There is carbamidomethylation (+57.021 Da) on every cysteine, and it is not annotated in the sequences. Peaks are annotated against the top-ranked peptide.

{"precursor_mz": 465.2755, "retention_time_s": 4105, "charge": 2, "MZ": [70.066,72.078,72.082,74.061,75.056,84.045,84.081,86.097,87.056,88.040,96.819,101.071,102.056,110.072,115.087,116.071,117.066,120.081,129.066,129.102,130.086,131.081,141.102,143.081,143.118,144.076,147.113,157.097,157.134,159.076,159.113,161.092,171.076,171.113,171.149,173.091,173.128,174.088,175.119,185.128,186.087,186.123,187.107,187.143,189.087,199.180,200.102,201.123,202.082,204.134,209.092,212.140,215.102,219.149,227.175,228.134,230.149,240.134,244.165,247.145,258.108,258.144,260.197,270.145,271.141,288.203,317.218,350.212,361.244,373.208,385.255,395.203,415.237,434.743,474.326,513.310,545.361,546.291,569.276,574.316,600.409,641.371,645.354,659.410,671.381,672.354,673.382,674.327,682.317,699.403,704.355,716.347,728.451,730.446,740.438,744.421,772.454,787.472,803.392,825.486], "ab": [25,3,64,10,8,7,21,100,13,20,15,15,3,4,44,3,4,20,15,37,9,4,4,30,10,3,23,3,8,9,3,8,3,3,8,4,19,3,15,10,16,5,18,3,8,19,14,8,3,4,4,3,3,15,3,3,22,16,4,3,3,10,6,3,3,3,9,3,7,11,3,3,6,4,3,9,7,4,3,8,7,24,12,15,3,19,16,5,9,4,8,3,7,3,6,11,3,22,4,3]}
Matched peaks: 147.113 is y1, 260.197 is y2, 361.244 is y3, 474.326 is y4, 545.361 is y5, 659.410 is y6, 730.446 is y7, 787.472 is y8, 143.081 is b2, 200.102 is b3, 271.141 is b4, 129.102 is y1-H2O, 130.086 is y1-NH3, 115.087 is a2, 74.061 is imm T, 84.081 is imm K-NH3, 86.097 is imm L/I, 87.056 is imm N
Candidate peptides:
- AAGANAITLK [0.99]
Chemical formula: C40H72N12O13 | Calculated monoisotopic mass: 928.5342 Da | Precursor error: +2.4 ppm | Bonds covered: 8 of 9 | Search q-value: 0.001 | Observed mass: 928.536 Da | Termini: one end was not made by the enzyme

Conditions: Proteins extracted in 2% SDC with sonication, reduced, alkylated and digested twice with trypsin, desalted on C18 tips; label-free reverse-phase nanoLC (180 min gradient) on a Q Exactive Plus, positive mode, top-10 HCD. Conditions of this sample: organism: Synechococcus; treatment: cyanophage infection. Cleavage enzyme: trypsin. Fragmentation method: HCD.